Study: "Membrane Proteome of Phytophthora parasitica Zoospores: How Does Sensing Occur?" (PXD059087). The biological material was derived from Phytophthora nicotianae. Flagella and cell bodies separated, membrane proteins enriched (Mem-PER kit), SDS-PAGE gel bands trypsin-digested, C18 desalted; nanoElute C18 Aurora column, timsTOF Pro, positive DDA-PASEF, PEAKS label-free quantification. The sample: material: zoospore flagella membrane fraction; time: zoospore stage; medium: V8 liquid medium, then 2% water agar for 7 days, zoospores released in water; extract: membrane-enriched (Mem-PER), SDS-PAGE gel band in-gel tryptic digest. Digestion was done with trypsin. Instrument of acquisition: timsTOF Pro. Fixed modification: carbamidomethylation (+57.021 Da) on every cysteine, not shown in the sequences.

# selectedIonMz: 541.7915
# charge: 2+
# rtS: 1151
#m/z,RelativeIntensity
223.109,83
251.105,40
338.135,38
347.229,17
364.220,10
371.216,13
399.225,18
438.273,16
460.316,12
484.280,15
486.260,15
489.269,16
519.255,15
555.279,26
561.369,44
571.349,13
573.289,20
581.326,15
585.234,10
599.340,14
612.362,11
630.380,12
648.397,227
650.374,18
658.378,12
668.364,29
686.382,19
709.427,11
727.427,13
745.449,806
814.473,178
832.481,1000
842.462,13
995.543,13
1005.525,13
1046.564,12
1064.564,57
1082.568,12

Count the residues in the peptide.
A total of 10 residues.

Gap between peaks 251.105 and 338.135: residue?
Gap 87.030: serine (S), residue mass 87.032.

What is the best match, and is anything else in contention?
SYSPSTLSLK
Assignment confidence: 0.99

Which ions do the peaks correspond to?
{"832.481": "y8", "745.449": "y7", "648.397": "y6", "814.473": "y8-H2O", "223.109": "a2", "561.369": "y5", "251.105": "b2", "338.135": "b3", "399.225": "internal PSTL", "347.229": "y3", "489.269": "y9-H2O++", "486.260": "internal PSTLS", "599.340": "internal PSTLSL", "727.427": "y7-H2O", "995.543": "y9", "460.316": "y4", "630.380": "y6-H2O", "364.220": "y7-H2O++"}

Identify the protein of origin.
Uncharacterized protein (AM587_10008044, A0A0W8BV22), residues 444 to 453 (not unique: other genes encoding it, 4).

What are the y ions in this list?
y3, y4, y5, y6, y7, y8 and y9.